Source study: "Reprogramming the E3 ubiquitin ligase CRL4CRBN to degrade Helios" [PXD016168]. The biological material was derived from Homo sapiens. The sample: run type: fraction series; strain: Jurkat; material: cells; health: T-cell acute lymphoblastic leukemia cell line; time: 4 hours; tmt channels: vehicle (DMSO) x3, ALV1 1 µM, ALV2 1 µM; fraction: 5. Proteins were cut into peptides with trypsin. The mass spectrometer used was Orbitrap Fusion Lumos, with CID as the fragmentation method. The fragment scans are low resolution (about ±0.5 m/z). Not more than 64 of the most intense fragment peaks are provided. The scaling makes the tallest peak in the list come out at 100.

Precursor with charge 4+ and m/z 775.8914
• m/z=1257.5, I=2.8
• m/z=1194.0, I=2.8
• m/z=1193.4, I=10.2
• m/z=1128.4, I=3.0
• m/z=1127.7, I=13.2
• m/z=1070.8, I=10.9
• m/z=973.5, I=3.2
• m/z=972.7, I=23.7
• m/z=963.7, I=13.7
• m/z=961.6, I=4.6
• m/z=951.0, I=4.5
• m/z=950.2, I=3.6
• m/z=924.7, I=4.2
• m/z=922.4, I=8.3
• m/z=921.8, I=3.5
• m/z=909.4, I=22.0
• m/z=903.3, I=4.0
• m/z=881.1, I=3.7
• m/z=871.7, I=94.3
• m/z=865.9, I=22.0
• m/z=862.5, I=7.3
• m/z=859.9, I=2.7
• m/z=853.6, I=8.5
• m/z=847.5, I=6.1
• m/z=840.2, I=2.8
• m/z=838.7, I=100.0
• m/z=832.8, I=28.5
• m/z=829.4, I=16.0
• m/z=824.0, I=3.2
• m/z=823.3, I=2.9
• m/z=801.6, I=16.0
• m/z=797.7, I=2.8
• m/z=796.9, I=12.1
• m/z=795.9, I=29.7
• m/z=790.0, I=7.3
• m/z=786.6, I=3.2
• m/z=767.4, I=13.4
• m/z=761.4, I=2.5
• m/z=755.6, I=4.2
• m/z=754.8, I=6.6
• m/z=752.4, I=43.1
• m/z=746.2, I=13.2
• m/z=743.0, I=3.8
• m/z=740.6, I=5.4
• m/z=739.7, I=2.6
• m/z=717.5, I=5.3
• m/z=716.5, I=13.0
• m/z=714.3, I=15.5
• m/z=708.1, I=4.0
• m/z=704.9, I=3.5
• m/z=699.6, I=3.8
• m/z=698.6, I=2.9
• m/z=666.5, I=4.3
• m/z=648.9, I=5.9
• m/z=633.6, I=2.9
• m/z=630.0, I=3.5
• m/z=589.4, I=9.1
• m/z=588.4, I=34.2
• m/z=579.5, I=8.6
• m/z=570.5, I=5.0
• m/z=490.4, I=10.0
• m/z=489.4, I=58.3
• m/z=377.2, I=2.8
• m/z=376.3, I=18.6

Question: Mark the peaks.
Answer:
376.3 → y1+
377.2 → y1+ 13C
489.4 → y2+
490.4 → y2+ 13C
579.5 → y8++
588.4 → y3+
589.4 → y3+ 13C
630.0 → y9++
714.3 → b16+++
716.5 → y4+
717.5 → y4+ 13C
752.4 → b17+++
795.9 → b18+++
829.4 → y5-H2O+
838.7 → b19+++
847.5 → y5+
853.6 → b12++
871.7 → b20+++
881.1 → y13++
909.4 → b21+++
924.7 → y14++
961.6 → y6+
963.7 → b14-H2O++
1070.8 → b16++
1127.7 → b17++
1193.4 → b18++

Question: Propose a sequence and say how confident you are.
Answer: (tmt)-DC(cam)WSTC(cam)TLSHDIHTPVNMQVLK(tmt)
Confidence in the match: very strong, 99%

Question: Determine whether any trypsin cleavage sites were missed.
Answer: No missed sites.

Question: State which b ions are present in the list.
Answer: b12, b16, b17, b18, b19, b20 and b21.

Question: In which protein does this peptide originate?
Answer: Zinc finger CCCH-type antiviral protein 1-like (ZC3HAV1L, Q96H79), residues 120 to 141.

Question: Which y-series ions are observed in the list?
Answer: y1, y2, y3, y4, y5, y6, y8, y9, y13 and y14.